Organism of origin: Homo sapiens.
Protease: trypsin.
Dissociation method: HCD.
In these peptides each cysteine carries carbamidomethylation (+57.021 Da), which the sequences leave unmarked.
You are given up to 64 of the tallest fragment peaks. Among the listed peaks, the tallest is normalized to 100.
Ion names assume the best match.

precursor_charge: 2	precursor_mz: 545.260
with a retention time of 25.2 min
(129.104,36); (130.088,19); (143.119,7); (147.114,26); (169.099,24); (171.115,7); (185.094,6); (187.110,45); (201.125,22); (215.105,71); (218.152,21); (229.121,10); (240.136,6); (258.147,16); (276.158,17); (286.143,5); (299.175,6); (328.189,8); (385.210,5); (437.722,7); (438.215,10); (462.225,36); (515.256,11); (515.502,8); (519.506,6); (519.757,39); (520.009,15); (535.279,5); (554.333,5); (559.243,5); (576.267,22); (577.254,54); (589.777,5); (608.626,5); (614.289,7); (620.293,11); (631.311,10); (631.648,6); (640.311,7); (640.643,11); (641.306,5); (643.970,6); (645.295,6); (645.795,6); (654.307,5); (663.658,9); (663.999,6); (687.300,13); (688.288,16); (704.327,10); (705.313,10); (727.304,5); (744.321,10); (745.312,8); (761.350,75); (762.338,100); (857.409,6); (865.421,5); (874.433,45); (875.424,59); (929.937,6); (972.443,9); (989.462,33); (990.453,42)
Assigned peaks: y1 147.114; y2 276.158; y4 462.225; y5 577.254; y6 705.313; y7 762.338; y8 875.424; y8(2+) 438.215; y9 990.453; b2 215.105; b3 328.189; b4 385.210; y1-H2O 129.104; y1-NH3 130.088; y2-H2O 258.147; y5-H2O 559.243; y6-H2O 687.300; y6-NH3 688.288; y7-H2O 744.321; y7-NH3 745.312; y8-H2O 857.409; y9-H2O 972.443; a2 187.110; internal LG-CO 143.119; internal LG 171.115; internal DL-CO 201.125; internal DL 229.121; internal DLG 286.143; internal LGQ 299.175
Possible sequences:
#1 VDLGQN(deam)GEEK	fairly high, 95%
PTMs: deamidation on N6
Monoisotopic mass: 1088.4986 Da
Matched intensity: 60%
Species: Homo sapiens
Precursor neutral mass: 1088.505 Da
Residues the ladder does not order: G7-E8